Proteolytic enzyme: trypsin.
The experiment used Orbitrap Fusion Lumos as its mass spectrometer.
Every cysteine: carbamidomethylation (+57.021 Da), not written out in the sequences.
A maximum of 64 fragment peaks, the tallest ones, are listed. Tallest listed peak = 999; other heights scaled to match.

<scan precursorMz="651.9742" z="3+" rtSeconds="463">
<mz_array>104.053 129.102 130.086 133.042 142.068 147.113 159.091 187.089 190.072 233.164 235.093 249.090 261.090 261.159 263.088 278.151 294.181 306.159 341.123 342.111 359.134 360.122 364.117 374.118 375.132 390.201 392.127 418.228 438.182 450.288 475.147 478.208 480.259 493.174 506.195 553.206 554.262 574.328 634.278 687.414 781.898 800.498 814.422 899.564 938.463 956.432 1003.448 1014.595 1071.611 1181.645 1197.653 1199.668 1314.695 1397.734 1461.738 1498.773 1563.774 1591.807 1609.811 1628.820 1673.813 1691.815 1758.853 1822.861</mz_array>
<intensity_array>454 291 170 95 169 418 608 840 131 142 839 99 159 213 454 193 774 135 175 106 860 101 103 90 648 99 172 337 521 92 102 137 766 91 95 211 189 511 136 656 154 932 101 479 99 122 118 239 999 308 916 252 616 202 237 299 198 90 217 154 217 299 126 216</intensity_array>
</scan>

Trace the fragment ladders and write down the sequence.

The precursor appears at m/z 651.9742 with charge 3+; its neutral mass is 1952.901 Da.

Reading from the C-terminal end, the y series starts at water plus a proton (19.018):
y1 147.113: +128.095 = K
y? 418.228: +271.115 = a mass that would fit D + R
y? 574.328: +156.100 = R
y? 687.414: +113.086 = L/I
y? 800.498: +113.084 = L/I
y? 899.564: +99.066 = V
y? 1014.595: +115.031 = D
y? 1071.611: +57.016 = G
y? 1199.668: +128.057 = Q
y? 1314.695: +115.027 = D
y? 1461.738: +147.043 = M(+15.99)
y? 1691.815: +230.077 = a mass that would fit E + T
y? 1822.861: +131.046 = M
Intact peptide (MH+) less the final y ion: 131.05 = M

Start at 1.007 (a proton) and follow the b series from the N-terminus:
b2 263.088: +262.081 = a mass that would fit D + F, or D + M(+15.99), or M + M
b3 392.127: +129.039 = E
b4 493.174: +101.047 = T

What the steps support is MMETM[Oxidation]DQGDVLLR<271.115>K; they leave the rest open. I and L are not distinguished.

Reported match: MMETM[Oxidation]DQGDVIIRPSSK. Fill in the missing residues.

271.115 = PSS (calculated 271.117)
Peptide mass: 1952.901 Da (calculated).

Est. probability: 99%
Assignments: 104.053 imm(M); 129.102 y1-18; 130.086 y1-17; 147.113 y1; 235.093 a2; 249.090 internal TM[Oxidation]; 261.090 internal ME; 263.088 b2; 364.117 internal TM[Oxidation]D; 374.118 b3-18; 392.127 b3; 418.228 y4; 450.288 y8(2+); 493.174 b4; 574.328 y5; 687.414 y6; 781.898 y14(2+); 800.498 y7; 899.564 y8; 1014.595 y9; 1071.611 y10; 1181.645 y11-18; 1199.668 y11; 1314.695 y12; 1397.734 y13-64; 1461.738 y13; 1498.773 y14-64; 1673.813 y15-18; 1691.815 y15; 1758.853 y16-64; 1822.861 y16